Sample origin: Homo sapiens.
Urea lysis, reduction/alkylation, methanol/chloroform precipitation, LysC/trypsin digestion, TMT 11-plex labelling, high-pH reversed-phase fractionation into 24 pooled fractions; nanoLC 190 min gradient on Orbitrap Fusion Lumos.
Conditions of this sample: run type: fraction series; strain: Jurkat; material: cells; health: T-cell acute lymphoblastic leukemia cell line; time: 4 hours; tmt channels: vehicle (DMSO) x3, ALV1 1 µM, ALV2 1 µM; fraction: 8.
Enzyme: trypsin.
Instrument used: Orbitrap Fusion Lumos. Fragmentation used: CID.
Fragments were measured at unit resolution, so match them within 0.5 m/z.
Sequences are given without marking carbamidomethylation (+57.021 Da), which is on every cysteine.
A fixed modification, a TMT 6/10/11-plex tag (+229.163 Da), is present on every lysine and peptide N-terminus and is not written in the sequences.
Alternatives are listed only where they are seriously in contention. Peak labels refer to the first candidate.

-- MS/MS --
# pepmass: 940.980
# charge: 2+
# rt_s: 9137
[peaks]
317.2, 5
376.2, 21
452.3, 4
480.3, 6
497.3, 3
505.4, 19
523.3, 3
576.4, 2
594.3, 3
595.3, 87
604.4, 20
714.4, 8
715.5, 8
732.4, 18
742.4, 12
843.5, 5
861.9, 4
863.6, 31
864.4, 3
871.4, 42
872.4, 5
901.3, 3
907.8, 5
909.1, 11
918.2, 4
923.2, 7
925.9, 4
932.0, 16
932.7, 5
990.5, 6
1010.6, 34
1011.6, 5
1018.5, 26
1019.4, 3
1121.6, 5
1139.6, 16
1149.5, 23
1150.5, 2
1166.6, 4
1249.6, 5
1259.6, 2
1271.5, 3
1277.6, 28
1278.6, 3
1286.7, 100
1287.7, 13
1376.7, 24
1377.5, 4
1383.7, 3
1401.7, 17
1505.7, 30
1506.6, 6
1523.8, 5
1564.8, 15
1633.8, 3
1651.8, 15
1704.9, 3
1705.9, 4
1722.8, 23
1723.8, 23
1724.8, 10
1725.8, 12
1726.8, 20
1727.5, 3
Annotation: y1 (376.2); y2 (505.4); y3 (604.4); y4 (732.4); y5 (863.6); y6 (1010.6); y7 (1139.6); y8 (1286.7); y9 (1401.7); y10 (1564.8); b1 (317.2); b2 (480.3); b3 (595.3); b4 (742.4); b5 (871.4); b6 (1018.5); b7 (1149.5); b8 (1277.6); b9 (1376.7); b10 (1505.7); y9-H2O (1383.7); b8-H2O (1259.6); a2 (452.3); a4 (714.4); a5 (843.5); a6 (990.5); a8 (1249.6); parent-H2O++ (932.0); y5 iso1 (864.4); b5 iso1 (872.4); y6 iso1 (1011.6); b6 iso1 (1019.4); b7 iso1 (1150.5); b8 iso1 (1278.6); y8 iso1 (1287.7); b9 iso1 (1377.5); b10 iso1 (1506.6)
Matches:
1. SYDFEFMQVEK [99%]
Mods: only the fixed ones
Monoisotopic mass: 1879.9432 Da
Bond coverage: 10 of 10
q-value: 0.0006
Organism: Homo sapiens